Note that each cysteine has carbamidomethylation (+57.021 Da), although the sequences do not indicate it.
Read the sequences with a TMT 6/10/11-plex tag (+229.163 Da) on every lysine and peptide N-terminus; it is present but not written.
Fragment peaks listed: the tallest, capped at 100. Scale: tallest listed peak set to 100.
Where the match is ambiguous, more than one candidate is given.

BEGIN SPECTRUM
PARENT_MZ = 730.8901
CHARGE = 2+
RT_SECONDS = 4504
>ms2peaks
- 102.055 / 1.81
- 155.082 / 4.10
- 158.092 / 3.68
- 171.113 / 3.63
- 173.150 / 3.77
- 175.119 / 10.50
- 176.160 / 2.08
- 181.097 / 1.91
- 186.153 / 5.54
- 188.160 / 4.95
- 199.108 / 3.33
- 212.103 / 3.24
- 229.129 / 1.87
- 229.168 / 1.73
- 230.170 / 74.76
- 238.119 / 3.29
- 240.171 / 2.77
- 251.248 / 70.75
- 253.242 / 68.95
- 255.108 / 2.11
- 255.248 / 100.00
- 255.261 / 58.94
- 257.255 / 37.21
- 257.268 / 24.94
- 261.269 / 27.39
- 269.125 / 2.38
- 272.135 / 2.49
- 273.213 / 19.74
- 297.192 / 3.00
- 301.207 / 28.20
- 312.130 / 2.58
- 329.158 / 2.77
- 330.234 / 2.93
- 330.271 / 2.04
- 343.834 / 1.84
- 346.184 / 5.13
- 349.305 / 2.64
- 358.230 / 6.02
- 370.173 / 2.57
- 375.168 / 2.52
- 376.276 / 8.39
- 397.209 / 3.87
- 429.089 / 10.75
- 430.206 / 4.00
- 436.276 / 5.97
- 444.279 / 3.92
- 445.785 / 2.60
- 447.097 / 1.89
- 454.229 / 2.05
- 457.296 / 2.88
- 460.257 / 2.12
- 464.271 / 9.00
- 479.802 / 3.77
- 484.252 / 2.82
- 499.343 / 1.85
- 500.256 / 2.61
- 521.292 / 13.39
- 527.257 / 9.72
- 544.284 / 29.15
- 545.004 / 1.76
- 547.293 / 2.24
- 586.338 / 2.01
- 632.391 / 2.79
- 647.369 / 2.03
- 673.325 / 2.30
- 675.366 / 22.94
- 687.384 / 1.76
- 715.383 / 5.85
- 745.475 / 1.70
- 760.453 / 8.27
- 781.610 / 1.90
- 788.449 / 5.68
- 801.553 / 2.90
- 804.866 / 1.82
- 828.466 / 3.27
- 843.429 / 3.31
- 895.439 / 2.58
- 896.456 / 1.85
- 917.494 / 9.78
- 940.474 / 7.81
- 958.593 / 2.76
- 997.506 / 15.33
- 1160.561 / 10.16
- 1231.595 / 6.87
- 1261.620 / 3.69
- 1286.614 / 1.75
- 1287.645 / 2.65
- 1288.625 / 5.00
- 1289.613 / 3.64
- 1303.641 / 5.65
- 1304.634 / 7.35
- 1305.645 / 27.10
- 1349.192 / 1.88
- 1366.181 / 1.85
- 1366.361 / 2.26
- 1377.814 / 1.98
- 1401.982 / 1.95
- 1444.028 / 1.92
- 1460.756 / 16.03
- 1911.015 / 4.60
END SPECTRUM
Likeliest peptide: AYGPGIEPTGNR
How sure: very strong, 99%
Next best: none
Theoretical neutral mass: 1459.7622 Da
Mass error: +2.3 ppm
Matched intensity: 33%
Bond coverage: 9 of 11
From protein: Filamin-B-like (A0A3Q2DPS8)
Taxon: Cyprinodon variegatus
Residues the ladder does not order: P8-T9, G10-N11
Fragment annotation: 175.119 is y1 | 346.184 is y3 | 544.284 is y5 | 673.325 is y6 | 843.429 is y8 | 997.506 is y10 | 1160.561 is y11 | 301.207 is b1 | 464.271 is b2 | 521.292 is b3 | 675.366 is b5 | 788.449 is b6 | 917.494 is b7 | 158.092 is y1-NH3 | 272.135 is y2-NH3 | 329.158 is y3-NH3 | 430.206 is y4-NH3 | 527.257 is y5-NH3 | 273.213 is a1 | 436.276 is a2 | 647.369 is a5 | 760.453 is a6 | 212.103 is int(GPG) | 370.173 is int(PTGN) | 375.168 is int(YGPG) | 397.209 is int(PGIE) | 102.055 is immonium E | 230.170 is tag ion

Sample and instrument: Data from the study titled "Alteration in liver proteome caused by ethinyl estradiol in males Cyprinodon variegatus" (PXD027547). The sample originates from Cyprinodon variegatus. Experimental condition: run type: fraction series; material: liver; sex: male; TMT mix: 5 ethinyl estradiol 100 ng/L pools and 5 solvent control (DMSO) pools; time: 7 days exposure. Digestion protease: trypsin. The instrument in this experiment was LTQ Orbitrap Elite.